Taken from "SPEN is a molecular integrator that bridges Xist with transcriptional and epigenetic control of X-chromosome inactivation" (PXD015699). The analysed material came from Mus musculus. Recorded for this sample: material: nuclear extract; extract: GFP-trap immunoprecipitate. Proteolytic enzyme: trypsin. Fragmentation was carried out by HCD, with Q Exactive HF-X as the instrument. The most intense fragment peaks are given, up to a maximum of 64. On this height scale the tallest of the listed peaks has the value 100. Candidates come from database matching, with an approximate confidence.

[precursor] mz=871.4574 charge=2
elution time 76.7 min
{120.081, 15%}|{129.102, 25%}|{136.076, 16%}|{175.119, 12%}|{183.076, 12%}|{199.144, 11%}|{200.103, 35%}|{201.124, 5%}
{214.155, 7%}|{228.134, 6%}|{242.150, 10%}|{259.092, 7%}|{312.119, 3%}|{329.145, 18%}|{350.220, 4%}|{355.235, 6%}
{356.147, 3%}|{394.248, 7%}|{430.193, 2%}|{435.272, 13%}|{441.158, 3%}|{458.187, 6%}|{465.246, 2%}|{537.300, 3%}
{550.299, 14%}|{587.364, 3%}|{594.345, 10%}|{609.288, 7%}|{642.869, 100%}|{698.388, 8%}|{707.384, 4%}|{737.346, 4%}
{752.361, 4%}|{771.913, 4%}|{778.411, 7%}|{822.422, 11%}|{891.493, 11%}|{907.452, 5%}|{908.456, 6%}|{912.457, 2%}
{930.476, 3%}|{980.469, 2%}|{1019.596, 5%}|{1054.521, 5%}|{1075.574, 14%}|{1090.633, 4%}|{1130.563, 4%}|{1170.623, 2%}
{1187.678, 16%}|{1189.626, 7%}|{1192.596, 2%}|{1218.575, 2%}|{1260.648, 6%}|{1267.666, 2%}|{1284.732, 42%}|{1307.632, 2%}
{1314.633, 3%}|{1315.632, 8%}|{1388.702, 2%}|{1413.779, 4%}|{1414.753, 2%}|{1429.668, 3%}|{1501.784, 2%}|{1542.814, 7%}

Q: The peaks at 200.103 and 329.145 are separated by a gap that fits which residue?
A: The gap equals 129.042 and corresponds to glutamate (E), which has a residue mass of 129.043.

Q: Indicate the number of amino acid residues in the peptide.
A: 15 residues long.

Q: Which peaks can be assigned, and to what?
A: 175.119: y1 +R, 435.272: y3 +LF, 550.299: y4 +D, 778.411: y6 +LD, 891.493: y7 +L, 1019.596: y8 +K, 1090.633: y9 +A, 1187.678: y10 +P, 594.345: y10^2, 1284.732: y11 +P, 642.869: y11^2, 1413.779: y12 +E, 707.384: y12^2, 1542.814: y13 +E, 771.913: y13^2, 200.103: b2 +AQ, 329.145: b3 +E, 458.187: b4 +E, 537.300: y9-NH3^2, 698.388: y12-H2O^2, 183.076: b2-NH3, 312.119: b3-NH3, 441.158: b4-NH3, 430.193: a4, 259.092: internal-EE, 356.147: internal-EEP, 394.248: internal-PPAK, 120.081: imm. F

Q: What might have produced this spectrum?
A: AQEEPPAKLLDDLFR (99%)